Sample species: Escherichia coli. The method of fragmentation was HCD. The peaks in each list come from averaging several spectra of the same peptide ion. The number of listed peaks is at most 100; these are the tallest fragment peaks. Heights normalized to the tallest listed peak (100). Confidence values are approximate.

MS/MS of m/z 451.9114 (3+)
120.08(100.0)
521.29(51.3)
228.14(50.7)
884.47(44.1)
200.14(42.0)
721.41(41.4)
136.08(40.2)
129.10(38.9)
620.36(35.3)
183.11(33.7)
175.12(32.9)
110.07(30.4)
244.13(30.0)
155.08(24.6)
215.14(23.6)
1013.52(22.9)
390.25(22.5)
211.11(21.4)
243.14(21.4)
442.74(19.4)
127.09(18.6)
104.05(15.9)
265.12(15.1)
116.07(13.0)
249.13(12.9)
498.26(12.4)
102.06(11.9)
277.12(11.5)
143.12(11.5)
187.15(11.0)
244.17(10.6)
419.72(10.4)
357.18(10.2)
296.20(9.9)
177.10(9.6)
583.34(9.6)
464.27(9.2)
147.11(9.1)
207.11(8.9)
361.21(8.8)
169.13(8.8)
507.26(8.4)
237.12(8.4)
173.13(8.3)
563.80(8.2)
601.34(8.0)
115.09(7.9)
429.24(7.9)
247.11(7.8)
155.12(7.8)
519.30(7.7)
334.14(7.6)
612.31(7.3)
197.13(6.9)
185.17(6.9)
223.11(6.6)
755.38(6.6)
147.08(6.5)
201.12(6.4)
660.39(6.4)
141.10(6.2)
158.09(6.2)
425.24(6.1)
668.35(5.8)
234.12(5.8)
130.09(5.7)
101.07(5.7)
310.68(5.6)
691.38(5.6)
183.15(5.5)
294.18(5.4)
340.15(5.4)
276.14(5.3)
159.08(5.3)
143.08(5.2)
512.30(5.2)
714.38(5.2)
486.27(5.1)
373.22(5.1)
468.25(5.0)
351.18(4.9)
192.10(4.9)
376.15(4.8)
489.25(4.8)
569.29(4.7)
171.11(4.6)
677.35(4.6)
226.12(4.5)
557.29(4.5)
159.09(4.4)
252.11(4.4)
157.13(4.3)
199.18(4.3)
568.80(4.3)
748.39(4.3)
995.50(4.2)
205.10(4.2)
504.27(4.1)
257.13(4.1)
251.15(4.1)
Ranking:
#1 LNLEYTVMSKR [confident]
PTMs: none; Molecular formula: C59H100N16O18S; Explained intensity: 41%; Protein match: Glutamine--tRNA ligase (glnS, P00962); Order not fixed by the main ion series: L1-N2, S9-K10
Fragment assignments:
102.06 → imm E
104.05 → imm M
136.08 → imm Y
158.09 → y1-NH3
175.12 → y1
200.14 → a2
211.11 → b2-NH3
228.14 → b2
310.68 → y5++
357.18 → internal NLE
361.21 → y6++
373.22 → y3-NH3
390.25 → y3
442.74 → y7++
498.26 → y8-H2O++
504.27 → y4-NH3
507.26 → y8++
521.29 → y4
563.80 → y9++
612.31 → y10-NH3++
620.36 → y5
721.41 → y6
884.47 → y7
995.50 → y8-H2O
1013.52 → y8